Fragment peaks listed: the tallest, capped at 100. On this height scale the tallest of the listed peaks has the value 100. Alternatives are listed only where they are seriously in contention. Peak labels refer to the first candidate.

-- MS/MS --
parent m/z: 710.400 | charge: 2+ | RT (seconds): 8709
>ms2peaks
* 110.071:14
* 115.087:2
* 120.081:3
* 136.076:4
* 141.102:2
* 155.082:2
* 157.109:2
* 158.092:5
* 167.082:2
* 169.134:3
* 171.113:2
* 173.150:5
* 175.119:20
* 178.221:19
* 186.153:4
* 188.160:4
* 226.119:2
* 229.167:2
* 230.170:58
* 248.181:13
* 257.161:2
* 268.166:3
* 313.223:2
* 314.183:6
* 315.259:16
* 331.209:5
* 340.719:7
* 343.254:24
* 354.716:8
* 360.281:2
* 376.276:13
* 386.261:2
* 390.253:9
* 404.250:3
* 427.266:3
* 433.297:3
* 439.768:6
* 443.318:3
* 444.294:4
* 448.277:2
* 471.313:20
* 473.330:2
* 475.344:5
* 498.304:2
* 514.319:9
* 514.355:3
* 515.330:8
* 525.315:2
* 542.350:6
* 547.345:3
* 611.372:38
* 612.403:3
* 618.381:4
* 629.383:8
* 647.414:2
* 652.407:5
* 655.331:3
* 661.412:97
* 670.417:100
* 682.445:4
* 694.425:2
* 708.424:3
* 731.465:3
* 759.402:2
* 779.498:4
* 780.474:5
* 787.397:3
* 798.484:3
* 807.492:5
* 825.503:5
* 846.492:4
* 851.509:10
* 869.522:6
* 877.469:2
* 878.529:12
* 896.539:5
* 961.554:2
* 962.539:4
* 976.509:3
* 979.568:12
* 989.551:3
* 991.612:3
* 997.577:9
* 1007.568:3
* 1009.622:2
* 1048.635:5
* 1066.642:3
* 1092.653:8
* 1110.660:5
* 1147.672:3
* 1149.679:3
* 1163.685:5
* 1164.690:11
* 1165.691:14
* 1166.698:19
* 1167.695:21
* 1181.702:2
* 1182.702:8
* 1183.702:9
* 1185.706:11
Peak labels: 175.119 = y1 +R; 331.209 = y3 +GV; 444.294 = y4 +L; 515.330 = y5 +A; 343.254 = b1 +[+229.1629]-L; 471.313 = b2 +Q; 542.350 = b3 +A; 976.509 = b7; 157.109 = y1-18; 158.092 = y1-17; 257.161 = y2-17; 314.183 = y3-17; 427.266 = y4-17; 498.304 = y5-17; 694.425 = y7-17; 780.474 = y8-98; 851.509 = y9-98; 979.568 = y10-98; 611.372 = b4-98; 708.424 = b5-98; 807.492 = b6-98; 878.529 = b7-98; 991.612 = b8-98; 1048.635 = b9-98; 315.259 = a1; 443.318 = a2; 514.355 = a3; 661.412 = parent-98(2+); 268.166 = int. PVA; 230.170 = intact tag
Possible identities:
1. [+229.1629]-LQAS[+79.9663]PVALGVR: 99%
PTMs: a TMT 6/10/11-plex tag on the N-terminus and phosphorylation on S4 | Molecular formula: C57[13C]4H108N16[15N]O19P | Calculated monoisotopic mass: 1418.7850 Da | Bond coverage: 7 of 10 | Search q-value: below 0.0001 | From protein: Activator of 90 kDa heat shock protein ATPase homolog 2 (Ahsa2, Q8N9S3) | Position in protein: 186-196 | Species: Mus musculus | Order not shown by the fragments: S4-V6, G9-V10

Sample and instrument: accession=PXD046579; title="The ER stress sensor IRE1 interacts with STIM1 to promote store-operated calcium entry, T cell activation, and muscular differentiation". In terms of species, the sample is from Mus musculus. Conditions of this sample: strain: mouse embryonic fibroblasts; material: cells; medium: 25 mM glucose medium; extract: Fe-NTA phosphopeptide enrichment; mixed genotypes: IRE1 knockout and IRE1 knockout with IRE1-HA re-expression. The proteins had been digested by trypsin. Instrument used: Orbitrap Fusion Lumos. Fragmentation used: HCD.